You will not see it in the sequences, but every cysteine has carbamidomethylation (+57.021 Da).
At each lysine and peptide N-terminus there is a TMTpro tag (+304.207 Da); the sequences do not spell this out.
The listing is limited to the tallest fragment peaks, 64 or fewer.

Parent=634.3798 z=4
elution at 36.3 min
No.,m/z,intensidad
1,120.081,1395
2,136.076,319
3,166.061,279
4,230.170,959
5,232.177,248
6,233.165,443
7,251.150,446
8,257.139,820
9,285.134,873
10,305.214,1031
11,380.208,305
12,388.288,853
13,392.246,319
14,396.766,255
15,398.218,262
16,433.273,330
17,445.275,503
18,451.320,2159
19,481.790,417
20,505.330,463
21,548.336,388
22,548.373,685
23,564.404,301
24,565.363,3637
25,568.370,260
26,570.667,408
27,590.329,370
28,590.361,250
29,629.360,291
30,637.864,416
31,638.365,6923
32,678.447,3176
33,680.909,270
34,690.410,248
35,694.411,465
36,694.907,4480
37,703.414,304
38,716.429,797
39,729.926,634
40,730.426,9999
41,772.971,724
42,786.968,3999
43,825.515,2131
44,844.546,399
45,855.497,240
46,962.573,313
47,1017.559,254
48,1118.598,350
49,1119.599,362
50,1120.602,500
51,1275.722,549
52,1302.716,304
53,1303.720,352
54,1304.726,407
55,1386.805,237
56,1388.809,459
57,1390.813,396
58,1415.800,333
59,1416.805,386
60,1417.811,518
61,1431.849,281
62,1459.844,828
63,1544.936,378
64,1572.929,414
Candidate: SILRDALSDLALHFLNK
Probability correct: 99%
Modifications: only the fixed ones
Precursor error: +0.9 ppm
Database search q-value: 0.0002
Interpreted peaks:
120.081,imm(F)
251.150,int. LH
257.139,int. HF-CO
285.134,int. HF
305.214,tag ion
392.246,b(1)
398.218,int. LHF
445.275,b(5)++
451.320,y(1)
481.790,y(5)++
505.330,b(2)
548.336,y(2)-NH3
565.363,y(2)
570.667,b(13)+++
629.360,b(9)-H2O++
638.365,b(9)++
678.447,y(3)
694.907,b(10)++
730.426,b(11)++
786.968,b(12)++
825.515,y(4)
855.497,b(13)++
962.573,y(5)
1275.722,b(9)
1388.809,b(10)
1431.849,a(11)
1459.844,b(11)
1544.936,a(12)
1572.929,b(12)

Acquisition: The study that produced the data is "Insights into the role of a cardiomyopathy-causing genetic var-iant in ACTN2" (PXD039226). This sample is of Mus musculus origin. E15.5 ventricular samples prepared and TMTpro 16-plex labelled with the EasyPep mini MS sample prep kit; LC-MS/MS on a Q Exactive HF; Proteome Discoverer 2.2 search against UniProt at 5% FDR. The sample: strain: C57BL/6J; material: embryonic heart ventricle; time: embryonic day 15.5; multiplexed genotypes: wild type and homozygous Actn2 p.Met228Thr (6 each). The protease used was trypsin. Recorded on Q Exactive HF.